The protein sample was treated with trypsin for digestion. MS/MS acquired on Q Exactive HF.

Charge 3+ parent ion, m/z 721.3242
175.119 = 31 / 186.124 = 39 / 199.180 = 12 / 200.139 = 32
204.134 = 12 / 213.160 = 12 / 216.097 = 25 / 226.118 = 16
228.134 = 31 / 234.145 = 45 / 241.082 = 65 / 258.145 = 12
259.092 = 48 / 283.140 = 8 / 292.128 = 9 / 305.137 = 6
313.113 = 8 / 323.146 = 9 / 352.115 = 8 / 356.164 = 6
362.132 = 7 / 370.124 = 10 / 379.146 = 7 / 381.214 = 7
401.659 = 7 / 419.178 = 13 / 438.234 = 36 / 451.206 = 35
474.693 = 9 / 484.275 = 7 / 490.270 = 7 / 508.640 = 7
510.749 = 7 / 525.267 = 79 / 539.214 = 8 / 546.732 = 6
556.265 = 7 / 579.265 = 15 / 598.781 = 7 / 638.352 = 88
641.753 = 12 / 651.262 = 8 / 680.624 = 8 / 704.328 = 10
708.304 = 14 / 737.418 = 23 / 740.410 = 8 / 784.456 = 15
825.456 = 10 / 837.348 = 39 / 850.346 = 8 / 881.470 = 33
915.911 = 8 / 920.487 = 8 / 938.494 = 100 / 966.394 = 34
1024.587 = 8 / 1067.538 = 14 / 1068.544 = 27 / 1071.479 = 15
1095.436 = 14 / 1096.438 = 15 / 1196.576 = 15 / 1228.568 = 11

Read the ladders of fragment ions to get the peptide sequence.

Precursor neutral mass is 2160.951 Da (m/z 721.3242, charge state 3+).

y ladder, read from the C-terminal end, beginning with water plus a proton (19.018):
y2 234.145: +215.127 = a gap that could be K + S
y3 381.214: +147.069 = F
y4 438.234: +57.020 = G
y5 525.267: +87.033 = S
y6 638.352: +113.085 = L/I
y7 737.418: +99.066 = V
y9 881.470: +144.052 = a gap that could be G + S
y10 938.494: +57.024 = G
y11 1067.538: +129.044 = E
y12 1196.576: +129.038 = E
The whole peptide (MH+) lies 965.38 above the last y ion, matching a gap (residues unknown)

Reading the b ions from the N-terminus, with a proton (1.007) as the start:
b ion 323.146: +322.139 = a gap (residues unknown)
b ion 451.206: +128.060 = Q
b ion 579.265: +128.059 = Q
b ion 708.304: +129.039 = E
b ion 837.348: +129.044 = E
b ion 966.394: +129.046 = E
b ion 1095.436: +129.042 = E

Partial sequence: <322.139>QQEEEEEG<144.052>VLSGF<215.127>. L = Leu or Ile.

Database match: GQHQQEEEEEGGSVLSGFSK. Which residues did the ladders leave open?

322.139 Da is GQH, whose residues add up to 322.139.
144.052 Da is GS, whose residues add up to 144.053.
215.127 Da is SK, whose residues add up to 215.127.
The peptide's calculated mass is 2160.956 Da.

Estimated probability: 0.99
Fragment annotation:
* 213.160 = internal-VL
* 234.145 = y2
* 241.082 = internal-EE-H2O
* 258.145 = internal-LSG
* 259.092 = internal-EE
* 292.128 = internal-SGF
* 305.137 = b3-H2O
* 323.146 = b3
* 381.214 = y3
* 419.178 = b7^2
* 438.234 = y4
* 451.206 = b4
* 474.693 = b8-H2O^2
* 525.267 = y5
* 539.214 = b9-H2O^2
* 579.265 = b5
* 638.352 = y6
* 708.304 = b6
* 737.418 = y7
* 837.348 = b7
* 881.470 = y9
* 920.487 = y10-H2O
* 938.494 = y10
* 966.394 = b8
* 1067.538 = y11
* 1095.436 = b9
* 1096.438 = b9+i
* 1196.576 = y12